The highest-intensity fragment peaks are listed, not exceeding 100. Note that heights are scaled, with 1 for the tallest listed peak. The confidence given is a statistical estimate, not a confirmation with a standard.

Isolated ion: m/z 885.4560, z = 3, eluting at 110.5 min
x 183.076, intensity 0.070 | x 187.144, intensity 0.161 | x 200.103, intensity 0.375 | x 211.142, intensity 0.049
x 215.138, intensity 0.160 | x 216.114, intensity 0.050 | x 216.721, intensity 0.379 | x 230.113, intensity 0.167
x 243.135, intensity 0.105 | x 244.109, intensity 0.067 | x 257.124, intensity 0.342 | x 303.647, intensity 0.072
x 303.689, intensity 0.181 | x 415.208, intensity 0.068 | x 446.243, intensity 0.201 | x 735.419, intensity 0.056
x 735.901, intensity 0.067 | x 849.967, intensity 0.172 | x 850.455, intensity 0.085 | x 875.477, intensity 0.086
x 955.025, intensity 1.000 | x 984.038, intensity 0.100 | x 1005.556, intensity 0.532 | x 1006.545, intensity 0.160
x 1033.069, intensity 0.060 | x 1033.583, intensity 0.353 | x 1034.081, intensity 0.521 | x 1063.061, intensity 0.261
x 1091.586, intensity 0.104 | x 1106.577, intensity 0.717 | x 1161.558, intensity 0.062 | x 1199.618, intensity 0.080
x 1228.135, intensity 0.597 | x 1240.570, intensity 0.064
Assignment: AQGWSDTPLTQAGEEGIRELGIGLR
Assignment confidence: 90%
Modified residues: none
Share of listed intensity explained: 66%
Bond coverage: 8 of 24
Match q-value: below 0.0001
Precursor neutral mass: 2653.346 Da
Peak labels: 183.076 b2-NH3 | 187.144 internal LT-CO | 200.103 b2 | 211.142 internal PL | 215.138 internal LT | 216.114 internal GW-CO | 230.113 internal TQ | 243.135 internal EL | 244.109 internal GW | 257.124 b3 | 735.419 y14 2+ | 849.967 y16 2+ | 955.025 y18 2+ | 1005.556 y19 2+ | 1063.061 y20 2+ | 1106.577 y21 2+ | 1199.618 y22 2+ | 1228.135 y23 2+

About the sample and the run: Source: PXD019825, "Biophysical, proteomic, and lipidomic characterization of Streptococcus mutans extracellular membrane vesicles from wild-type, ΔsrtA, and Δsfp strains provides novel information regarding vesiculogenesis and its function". Taxon: Streptococcus mutans serotype C. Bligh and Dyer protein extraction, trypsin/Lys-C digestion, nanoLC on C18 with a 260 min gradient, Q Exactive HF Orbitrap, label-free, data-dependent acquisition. The digesting enzyme was trypsin. The instrument in this experiment was Q Exactive HF.